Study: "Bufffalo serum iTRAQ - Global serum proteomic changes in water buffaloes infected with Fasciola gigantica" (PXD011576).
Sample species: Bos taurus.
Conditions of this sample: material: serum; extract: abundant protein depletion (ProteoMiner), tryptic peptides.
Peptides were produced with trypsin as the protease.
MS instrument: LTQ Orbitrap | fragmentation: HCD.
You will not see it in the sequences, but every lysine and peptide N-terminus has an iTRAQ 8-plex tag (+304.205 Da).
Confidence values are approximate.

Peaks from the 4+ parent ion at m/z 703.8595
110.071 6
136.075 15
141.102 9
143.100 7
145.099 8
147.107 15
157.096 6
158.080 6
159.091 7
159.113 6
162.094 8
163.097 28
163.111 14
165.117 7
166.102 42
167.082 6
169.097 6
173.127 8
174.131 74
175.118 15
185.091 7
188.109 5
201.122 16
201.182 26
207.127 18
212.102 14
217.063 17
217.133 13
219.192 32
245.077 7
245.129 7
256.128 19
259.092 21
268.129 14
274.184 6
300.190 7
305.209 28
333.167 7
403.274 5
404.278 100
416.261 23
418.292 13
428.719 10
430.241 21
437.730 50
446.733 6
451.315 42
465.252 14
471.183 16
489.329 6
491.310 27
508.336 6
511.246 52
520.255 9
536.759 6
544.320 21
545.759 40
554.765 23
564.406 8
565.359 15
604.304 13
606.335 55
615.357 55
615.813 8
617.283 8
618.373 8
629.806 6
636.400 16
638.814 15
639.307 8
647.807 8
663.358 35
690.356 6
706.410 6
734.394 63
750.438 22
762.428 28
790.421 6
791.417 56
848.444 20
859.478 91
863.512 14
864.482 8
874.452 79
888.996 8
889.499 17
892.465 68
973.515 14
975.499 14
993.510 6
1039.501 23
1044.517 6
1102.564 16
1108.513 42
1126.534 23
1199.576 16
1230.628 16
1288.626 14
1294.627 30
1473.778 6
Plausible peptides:
* VSN[Deamidated]GAGTM[Oxidation]SVSLVADENPFAQGALR - very high, 99%
Mods: deamidation on N3 and oxidation on M8; Chemical formula: C112[13C]7H194N33[15N]O42S; Theoretical neutral mass: 2811.4016 Da; Precursor mass error: +2.6 ppm; Bonds covered: 18 of 24; Taxon: Bos taurus; Residues whose order the peaks leave open: V10-V13, A14-D15, G22-L24
Assignments: 175.12 (y1) | 416.26 (y4) | 544.32 (y5) | 615.36 (y6) | 762.43 (y7) | 859.48 (y8) | 430.24 (y8++) | 973.52 (y9) | 1102.56 (y10) | 1288.63 (y12) | 404.28 (b1) | 491.31 (b2) | 606.34 (b3) | 663.36 (b4) | 734.39 (b5) | 791.42 (b6) | 892.47 (b7) | 1039.50 (b8) | 1126.53 (b9) | 1199.58 (y11-H2O) | 874.45 (b7-H2O) | 975.50 (b8-CH4SO) | 1108.51 (b9-H2O) | 1294.63 (b11-H2O) | 173.13 (SL-CO internal) | 201.12 (SL internal) | 212.10 (NP internal) | 217.13 (PF-CO internal) | 245.08 (DE internal) | 245.13 (PF internal) | 300.19 (VSL internal)